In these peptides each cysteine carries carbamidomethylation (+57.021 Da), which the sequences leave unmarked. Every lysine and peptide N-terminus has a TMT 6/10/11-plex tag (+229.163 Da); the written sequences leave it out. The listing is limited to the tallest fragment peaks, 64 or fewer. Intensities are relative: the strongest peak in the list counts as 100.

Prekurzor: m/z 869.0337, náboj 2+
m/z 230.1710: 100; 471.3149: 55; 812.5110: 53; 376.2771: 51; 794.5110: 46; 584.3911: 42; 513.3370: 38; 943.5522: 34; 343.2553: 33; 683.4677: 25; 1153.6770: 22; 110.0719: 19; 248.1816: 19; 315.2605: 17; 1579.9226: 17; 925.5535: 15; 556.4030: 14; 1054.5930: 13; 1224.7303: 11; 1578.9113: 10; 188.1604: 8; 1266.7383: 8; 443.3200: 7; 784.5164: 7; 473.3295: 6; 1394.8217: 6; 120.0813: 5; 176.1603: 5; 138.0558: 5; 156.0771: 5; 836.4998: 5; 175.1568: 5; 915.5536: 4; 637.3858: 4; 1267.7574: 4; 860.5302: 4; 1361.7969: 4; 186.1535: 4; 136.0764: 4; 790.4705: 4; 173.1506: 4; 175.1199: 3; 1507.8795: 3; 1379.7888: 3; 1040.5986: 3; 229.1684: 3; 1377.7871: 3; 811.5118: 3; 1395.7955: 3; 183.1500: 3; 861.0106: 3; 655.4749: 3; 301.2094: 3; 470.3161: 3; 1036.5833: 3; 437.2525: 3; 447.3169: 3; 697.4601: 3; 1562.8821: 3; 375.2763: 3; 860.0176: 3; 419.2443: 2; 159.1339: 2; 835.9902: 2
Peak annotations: y1 +K (376.28), y2 +H (513.34), y4 +LA (697.46), y5 +P (794.51), y6 +M (925.55), y7 +E (1054.59), y9 +IV (1266.74), y10 +Q (1394.82), b1 +L (343.26), b2 +Q (471.31), b4 +IV (683.47), b5 +E (812.51), b6 +M (943.55), b7 +P (1040.60), b8 +L (1153.68), b9 +A (1224.73), b10 +H (1361.80), y7-H2O (1036.58), y10-NH3 (1377.79), a1 (315.26), a2 (443.32), a3 (556.40), a4 (655.47), a5 (784.52), a6 (915.55), prec-H2O^2 (860.02), internal PLAH (419.24), H immonium (110.07), intact tag (230.17)
Proposed peptides:
1. LQIVEMPLAHK - 0.99
Formula: C74[13C]8H139N17[15N]2O19S
Matched intensity: 75%
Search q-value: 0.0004
Taxon: Homo sapiens
Precursor neutral mass: 1736.053 Da

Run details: In terms of species, the sample is from Homo sapiens. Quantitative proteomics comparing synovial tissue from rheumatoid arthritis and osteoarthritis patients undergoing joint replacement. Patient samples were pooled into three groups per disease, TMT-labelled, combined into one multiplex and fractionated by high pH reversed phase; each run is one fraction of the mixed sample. Sample conditions: run type: fraction series; material: synovial tissue; mixed groups: rheumatoid arthritis pools and osteoarthritis pools; extract: high pH reversed-phase peptide fraction. Enzyme used for proteolysis: trypsin. Mass spectrometer: Q Exactive. Fragmentation method: HCD.